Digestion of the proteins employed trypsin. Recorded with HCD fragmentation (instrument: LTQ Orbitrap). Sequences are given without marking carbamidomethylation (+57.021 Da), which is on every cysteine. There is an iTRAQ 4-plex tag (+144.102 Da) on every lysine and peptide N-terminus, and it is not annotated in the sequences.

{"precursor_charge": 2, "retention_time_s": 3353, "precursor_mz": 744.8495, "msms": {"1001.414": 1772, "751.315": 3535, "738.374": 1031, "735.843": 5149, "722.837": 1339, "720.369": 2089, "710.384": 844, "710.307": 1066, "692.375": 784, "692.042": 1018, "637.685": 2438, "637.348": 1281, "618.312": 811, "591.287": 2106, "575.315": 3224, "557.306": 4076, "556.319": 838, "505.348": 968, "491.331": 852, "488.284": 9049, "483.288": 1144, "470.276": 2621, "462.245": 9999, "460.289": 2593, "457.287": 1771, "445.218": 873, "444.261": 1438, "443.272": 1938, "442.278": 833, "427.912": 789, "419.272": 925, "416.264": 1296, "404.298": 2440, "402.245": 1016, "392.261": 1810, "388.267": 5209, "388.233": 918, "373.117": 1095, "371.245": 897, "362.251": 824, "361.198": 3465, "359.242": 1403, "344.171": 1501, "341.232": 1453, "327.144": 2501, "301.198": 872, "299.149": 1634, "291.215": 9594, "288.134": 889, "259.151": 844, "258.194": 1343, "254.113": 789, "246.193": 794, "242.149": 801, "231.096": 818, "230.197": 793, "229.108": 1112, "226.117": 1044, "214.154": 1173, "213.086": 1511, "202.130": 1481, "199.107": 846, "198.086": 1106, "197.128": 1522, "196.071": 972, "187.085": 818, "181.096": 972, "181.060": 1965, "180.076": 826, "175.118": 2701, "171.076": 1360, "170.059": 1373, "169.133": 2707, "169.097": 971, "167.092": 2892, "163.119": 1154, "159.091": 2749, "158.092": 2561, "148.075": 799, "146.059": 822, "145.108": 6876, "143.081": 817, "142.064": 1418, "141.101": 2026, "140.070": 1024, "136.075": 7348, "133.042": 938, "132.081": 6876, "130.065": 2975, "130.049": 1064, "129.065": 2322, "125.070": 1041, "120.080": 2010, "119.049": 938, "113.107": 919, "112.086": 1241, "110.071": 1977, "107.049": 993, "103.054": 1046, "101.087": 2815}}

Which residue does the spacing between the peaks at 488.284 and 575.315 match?
Here the gap is 87.031, a match for serine (S) with its residue mass of 87.032.

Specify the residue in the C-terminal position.
Arginine, R.

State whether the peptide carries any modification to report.
None to report.

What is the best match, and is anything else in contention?
LTESYCETWR, confident, 99%

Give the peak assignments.
immonium R-NH3 (112.086) | immonium C(cam) (133.042) | immonium Y (136.075) | intact tag (145.108) | y1-NH3 (158.092) | immonium W (159.091) | y1 (175.118) | a1 (230.197) | b1 (258.194) | b2-H2O (341.232) | y2-NH3 (344.171) | b2 (359.242) | y2 (361.198) | y3-NH3 (445.218) | a3 (460.289) | y3 (462.245) | b3-H2O (470.276) | b3 (488.284) | b4-H2O (557.306) | b4 (575.315) | y4 (591.287) | a5 (710.384) | b5-H2O (720.369) | prec-H2O++ (735.843) | b5 (738.374) | y5 (751.315) | y7 (1001.414)

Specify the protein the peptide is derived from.
Collagen alpha-1(XVIII) chain (COL18A1, P39060), residues 1701 to 1710.

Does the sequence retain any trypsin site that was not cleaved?
Zero.